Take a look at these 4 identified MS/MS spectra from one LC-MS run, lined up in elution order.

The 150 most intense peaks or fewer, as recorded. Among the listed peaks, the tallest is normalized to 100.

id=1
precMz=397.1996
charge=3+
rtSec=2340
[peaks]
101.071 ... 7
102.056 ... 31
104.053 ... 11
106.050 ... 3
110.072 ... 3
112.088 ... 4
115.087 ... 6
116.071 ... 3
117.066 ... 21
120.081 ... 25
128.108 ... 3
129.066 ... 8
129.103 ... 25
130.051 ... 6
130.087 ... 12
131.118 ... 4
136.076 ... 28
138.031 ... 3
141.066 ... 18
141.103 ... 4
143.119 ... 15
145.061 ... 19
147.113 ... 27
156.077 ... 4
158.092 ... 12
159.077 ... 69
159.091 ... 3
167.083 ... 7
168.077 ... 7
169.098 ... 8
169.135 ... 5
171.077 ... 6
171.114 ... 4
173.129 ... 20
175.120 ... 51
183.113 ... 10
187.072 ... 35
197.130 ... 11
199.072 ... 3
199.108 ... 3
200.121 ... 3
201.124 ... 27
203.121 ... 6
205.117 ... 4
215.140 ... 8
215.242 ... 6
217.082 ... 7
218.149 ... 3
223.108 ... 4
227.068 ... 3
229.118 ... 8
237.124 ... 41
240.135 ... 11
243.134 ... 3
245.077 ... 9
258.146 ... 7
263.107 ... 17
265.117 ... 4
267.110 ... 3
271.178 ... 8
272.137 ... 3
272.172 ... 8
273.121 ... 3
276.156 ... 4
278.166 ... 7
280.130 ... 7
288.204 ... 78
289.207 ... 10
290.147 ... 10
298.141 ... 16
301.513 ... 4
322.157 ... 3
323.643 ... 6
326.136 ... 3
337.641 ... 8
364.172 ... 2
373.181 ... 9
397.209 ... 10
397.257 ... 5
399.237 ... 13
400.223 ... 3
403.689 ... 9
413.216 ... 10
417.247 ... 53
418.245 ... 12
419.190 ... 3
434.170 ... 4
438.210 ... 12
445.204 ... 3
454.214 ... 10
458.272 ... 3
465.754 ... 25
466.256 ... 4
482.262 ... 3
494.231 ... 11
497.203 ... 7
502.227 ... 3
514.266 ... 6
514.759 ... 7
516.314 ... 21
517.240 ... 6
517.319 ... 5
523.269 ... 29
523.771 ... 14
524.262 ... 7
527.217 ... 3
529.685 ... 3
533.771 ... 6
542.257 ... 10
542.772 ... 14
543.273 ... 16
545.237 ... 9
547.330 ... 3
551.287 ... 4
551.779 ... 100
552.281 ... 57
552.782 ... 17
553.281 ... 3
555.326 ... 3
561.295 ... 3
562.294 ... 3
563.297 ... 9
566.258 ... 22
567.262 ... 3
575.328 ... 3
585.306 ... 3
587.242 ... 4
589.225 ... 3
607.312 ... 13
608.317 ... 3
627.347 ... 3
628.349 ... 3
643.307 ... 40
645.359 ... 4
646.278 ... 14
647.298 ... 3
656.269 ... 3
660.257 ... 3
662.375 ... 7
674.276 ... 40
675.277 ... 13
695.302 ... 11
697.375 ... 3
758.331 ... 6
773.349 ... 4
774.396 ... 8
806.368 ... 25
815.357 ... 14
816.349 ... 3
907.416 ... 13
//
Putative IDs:
* SGDREEVEIR - 99%
Mods: none
Monoisotopic mass: 1188.5735 Da
Intensity explained: 43%
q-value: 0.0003
Source protein: Queuosine 5'-phosphate N-glycosylase/hydrolase (QNG1, E1C455)
Measured neutral mass: 1188.577 Da
Ions assigned: y1 +R (175.120) | y2 +I (288.204) | y3 +E (417.247) | y4 +V (516.314) | y5 +E (645.359) | y6 +E (774.396) | y7^2 +R (465.754) | y8^2 +D (523.269) | y9^2 +G (551.779) | b2 +SG (145.061) | b5 +DRE (545.237) | b5^2 (273.121) | b6 +E (674.276) | b6^2 (337.641) | b7 +V (773.349) | y1-NH3 (158.092) | y2-NH3 (271.178) | y3-H2O (399.237) | y3-NH3 (400.223) | y3-H2O^2 (200.121) | y5-H2O (627.347) | y8-H2O^2 (514.266) | y8-NH3^2 (514.759) | y9-H2O^2 (542.772) | b5-H2O (527.217) | b6-H2O (656.269) | a2 (117.066) | a5 (517.240) | a6 (646.278) | imm(E) (102.056) | imm(R-NH3) (112.088) | y2 iso1 (289.207) | y7^2 iso1 (466.256) | y4 iso1 (517.319) | y8^2 iso1 (523.771) | y9-H2O^2 iso1 (543.273) | y9^2 iso1 (552.281) | y9^2 iso2 (552.782) | y9^2 iso3 (553.281) | b6 iso1 (675.277)

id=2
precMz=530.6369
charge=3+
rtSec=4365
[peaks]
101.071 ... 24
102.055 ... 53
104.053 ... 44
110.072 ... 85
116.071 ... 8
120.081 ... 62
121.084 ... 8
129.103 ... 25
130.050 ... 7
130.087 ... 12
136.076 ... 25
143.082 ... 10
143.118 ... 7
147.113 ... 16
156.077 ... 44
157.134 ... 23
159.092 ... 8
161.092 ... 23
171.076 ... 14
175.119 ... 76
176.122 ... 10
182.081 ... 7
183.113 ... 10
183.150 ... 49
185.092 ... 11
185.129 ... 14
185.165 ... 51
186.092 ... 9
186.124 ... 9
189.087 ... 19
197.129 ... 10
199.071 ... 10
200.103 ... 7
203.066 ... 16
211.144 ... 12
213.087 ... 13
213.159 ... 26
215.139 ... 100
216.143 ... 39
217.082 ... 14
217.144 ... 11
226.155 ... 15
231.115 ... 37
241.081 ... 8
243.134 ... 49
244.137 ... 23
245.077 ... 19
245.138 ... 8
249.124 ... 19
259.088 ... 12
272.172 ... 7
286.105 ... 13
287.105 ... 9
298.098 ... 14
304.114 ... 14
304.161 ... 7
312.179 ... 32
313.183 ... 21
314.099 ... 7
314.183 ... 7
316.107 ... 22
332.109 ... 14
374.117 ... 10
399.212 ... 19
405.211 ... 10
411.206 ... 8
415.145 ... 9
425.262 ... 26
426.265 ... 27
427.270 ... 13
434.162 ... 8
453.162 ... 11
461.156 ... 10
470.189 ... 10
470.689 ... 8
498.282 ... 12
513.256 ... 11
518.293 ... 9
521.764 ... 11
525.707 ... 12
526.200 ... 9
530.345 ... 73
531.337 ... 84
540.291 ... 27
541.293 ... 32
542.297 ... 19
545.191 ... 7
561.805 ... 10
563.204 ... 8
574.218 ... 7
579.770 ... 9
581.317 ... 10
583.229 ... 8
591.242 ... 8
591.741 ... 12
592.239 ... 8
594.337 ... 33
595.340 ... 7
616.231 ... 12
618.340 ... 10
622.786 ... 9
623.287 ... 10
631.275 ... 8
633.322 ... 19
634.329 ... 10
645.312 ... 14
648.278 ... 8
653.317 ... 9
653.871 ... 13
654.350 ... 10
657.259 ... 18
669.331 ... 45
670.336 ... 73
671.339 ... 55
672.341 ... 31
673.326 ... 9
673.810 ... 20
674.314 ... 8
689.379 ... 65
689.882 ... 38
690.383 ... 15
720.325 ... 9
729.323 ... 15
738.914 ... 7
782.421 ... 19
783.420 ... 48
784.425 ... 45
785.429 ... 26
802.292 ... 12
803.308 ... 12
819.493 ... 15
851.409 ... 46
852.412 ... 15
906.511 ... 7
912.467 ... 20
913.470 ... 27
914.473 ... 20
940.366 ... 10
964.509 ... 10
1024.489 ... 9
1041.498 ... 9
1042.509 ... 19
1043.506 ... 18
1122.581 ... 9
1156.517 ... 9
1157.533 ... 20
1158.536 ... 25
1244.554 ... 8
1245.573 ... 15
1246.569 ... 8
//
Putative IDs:
* IVAAITDSPKPPPQR - 90%
Mods: none
Monoisotopic mass: 1588.8937 Da
Intensity explained: 14%
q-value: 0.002
Measured neutral mass: 1588.889 Da
Ions assigned: y1 +R (175.119) | y5 (594.337) | y7 +PK (819.493) | y8 +S (906.511) | y10 +TD (1122.581) | y10^2 (561.805) | y11^2 +I (618.340) | y12^2 +A (653.871) | y13^2 +A (689.379) | y14^2 +V (738.914) | b2 +IV (213.159) | a2 (185.165) | imm(Q) (101.071) | y1 iso1 (176.122) | y5 iso1 (595.340) | y13^2 iso1 (689.882) | y13^2 iso2 (690.383)
Likely also present: IETSDEEIEDLHR (3+, m/z 529.25): b2 (243.134) | y2 (312.179) | y3 (425.262) | y4 (540.291) | y5 (669.331) | y6 (782.421)

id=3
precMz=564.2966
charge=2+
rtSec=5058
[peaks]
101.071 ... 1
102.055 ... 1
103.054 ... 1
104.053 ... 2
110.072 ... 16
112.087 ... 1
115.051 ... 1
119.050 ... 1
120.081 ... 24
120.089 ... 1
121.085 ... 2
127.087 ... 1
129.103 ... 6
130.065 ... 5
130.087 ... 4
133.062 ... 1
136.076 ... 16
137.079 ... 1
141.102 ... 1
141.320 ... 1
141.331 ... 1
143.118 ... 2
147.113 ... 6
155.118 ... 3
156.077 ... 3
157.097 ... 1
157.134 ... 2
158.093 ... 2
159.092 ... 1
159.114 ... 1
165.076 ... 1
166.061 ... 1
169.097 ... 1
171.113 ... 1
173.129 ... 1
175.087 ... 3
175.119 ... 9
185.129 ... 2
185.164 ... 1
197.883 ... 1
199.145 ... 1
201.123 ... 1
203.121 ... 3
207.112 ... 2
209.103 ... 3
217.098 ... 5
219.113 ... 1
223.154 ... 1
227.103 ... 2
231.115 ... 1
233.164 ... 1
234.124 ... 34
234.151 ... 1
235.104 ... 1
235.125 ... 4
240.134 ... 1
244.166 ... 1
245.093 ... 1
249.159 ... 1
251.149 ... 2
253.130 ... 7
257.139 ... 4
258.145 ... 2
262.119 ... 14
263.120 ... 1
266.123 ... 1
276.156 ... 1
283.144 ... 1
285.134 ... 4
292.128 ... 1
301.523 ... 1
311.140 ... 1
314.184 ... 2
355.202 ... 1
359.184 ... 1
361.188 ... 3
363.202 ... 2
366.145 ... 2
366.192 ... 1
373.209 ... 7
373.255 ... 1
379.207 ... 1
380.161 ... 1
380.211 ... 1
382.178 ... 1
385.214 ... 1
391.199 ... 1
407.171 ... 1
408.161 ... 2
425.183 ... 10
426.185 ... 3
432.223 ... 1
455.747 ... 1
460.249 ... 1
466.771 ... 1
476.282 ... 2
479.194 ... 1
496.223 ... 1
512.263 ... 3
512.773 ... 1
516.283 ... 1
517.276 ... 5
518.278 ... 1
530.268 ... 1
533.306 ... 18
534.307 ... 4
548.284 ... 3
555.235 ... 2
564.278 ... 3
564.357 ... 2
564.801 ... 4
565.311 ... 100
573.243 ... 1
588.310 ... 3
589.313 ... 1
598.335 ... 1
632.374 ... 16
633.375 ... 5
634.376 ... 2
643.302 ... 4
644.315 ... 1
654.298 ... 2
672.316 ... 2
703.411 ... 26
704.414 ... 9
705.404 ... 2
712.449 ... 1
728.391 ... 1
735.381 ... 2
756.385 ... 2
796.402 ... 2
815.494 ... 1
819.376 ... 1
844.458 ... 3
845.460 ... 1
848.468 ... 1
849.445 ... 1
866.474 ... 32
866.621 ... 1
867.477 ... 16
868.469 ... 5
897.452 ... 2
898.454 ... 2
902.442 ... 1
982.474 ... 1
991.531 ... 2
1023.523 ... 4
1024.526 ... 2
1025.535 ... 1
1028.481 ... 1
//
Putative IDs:
* NFYAVGTTVR - 99%
Mods: none
Monoisotopic mass: 1126.5771 Da
Intensity explained: 48%
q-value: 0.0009
Source protein: CD55 molecule (Cromer blood group) (CD55, A0A8V1ACZ0)
Measured neutral mass: 1126.579 Da
Ions assigned: y1 +R (175.119) | y4 +TTV (476.282) | y5 +G (533.306) | y6 +V (632.374) | y7 +A (703.411) | y8 +Y (866.474) | b2 +NF (262.119) | b3 +Y (425.183) | b4 +A (496.223) | y1-NH3 (158.093) | y5-NH3 (516.283) | y8-H2O (848.468) | y8-NH3 (849.445) | b2-NH3 (245.093) | b3-H2O (407.171) | b3-NH3 (408.161) | b4-NH3 (479.194) | a2 (234.124) | VG-CO internal (129.103) | AV-CO internal (143.118) | VG internal (157.097) | AV internal (171.113) | TV-CO internal (173.129) | TV internal (201.123) | VGT-H2O internal (240.134) | VGT internal (258.145) | FY-CO internal (283.144) | FY internal (311.140) | FYA internal (382.178) | YAVG internal (391.199) | imm(R-NH3) (112.087) | imm(F) (120.081) | imm(Y) (136.076) | imm(F) iso1 (121.085) | imm(Y) iso1 (137.079) | a2 iso1 (235.125) | b2 iso1 (263.120) | b3 iso1 (426.185) | y5 iso1 (534.307) | y6 iso1 (633.375) | y6 iso2 (634.376) | y7 iso1 (704.414) | y8 iso1 (867.477)

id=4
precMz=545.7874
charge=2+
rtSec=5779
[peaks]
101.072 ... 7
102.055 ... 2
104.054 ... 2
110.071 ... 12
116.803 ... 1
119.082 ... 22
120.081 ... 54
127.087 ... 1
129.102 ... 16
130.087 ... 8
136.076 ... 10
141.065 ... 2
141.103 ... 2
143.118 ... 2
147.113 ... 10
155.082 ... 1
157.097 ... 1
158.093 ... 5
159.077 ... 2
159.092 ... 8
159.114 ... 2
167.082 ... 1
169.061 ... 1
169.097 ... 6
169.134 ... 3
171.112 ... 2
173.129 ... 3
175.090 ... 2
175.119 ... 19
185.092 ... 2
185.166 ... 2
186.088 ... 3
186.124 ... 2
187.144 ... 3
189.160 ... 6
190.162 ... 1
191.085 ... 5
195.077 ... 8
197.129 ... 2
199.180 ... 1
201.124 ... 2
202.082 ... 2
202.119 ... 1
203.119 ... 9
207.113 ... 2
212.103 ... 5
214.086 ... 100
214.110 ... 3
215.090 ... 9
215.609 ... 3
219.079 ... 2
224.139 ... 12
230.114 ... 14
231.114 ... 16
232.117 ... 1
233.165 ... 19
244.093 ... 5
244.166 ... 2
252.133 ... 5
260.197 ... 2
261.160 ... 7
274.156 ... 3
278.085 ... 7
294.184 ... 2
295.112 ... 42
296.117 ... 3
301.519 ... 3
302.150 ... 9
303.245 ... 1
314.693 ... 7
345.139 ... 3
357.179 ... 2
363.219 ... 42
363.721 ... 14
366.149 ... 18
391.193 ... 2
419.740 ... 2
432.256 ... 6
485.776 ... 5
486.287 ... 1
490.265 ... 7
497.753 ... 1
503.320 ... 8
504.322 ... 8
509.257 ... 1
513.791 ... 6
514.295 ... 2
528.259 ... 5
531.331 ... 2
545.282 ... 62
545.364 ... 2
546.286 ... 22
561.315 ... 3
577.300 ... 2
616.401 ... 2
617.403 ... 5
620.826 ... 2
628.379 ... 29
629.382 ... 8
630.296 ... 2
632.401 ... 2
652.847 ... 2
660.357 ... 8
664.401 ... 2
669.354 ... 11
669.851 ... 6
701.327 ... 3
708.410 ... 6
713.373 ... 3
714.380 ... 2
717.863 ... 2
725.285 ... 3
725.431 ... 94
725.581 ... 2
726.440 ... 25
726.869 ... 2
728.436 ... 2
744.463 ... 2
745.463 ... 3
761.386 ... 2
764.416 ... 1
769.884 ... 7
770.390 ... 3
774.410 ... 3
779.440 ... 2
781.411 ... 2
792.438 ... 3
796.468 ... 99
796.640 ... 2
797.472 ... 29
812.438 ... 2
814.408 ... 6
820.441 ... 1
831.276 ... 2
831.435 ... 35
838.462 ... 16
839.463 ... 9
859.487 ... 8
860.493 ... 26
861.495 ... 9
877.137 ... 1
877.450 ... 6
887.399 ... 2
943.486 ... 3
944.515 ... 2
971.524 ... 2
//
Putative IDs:
* FM(+15.99)APPVSGLR - 98%
Mods: oxidation on M2
Monoisotopic mass: 1089.5641 Da
Intensity explained: 44%
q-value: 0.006
Source protein: Oxygen-dependent coproporphyrinogen-III oxidase, mitochondrial (CPOX, A0A8V0XKY4)
Measured neutral mass: 1089.560 Da
Ions assigned: y1 +R (175.119) | y4 +SGL (432.256) | y5 +V (531.331) | y6 +P (628.379) | y6^2 (314.693) | y7 +P (725.431) | y7^2 (363.219) | y8 +A (796.468) | b2 +FM(+15.99) (295.112) | b3 +A (366.149) | y1-NH3 (158.093) | y7-NH3 (708.410) | y8-NH3 (779.440) | b2-CH4SO (231.114) | b3-CH4SO (302.150) | p-CH4SO^2 (513.791) | AP-CO internal (141.103) | GL-CO internal (143.118) | AP internal (169.097) | PV-CO internal (169.134) | GL internal (171.112) | M(+15.99)A-CO internal (191.085) | PV internal (197.129) | M(+15.99)A internal (219.079) | PPV internal (294.184) | imm(M) (104.054) | imm(F) (120.081) | b2-CH4SO iso1 (232.117) | b2 iso1 (296.117) | y7^2 iso1 (363.721) | p-CH4SO^2 iso1 (514.295) | y6 iso1 (629.382) | y7 iso1 (726.440) | y8 iso1 (797.472)

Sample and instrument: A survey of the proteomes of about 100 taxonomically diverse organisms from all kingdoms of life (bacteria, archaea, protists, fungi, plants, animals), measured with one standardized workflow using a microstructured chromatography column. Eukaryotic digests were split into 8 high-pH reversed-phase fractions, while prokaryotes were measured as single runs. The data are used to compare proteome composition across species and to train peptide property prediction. Cleaved with trypsin. Mass spectrometer: Q Exactive. Fragmentation method: HCD.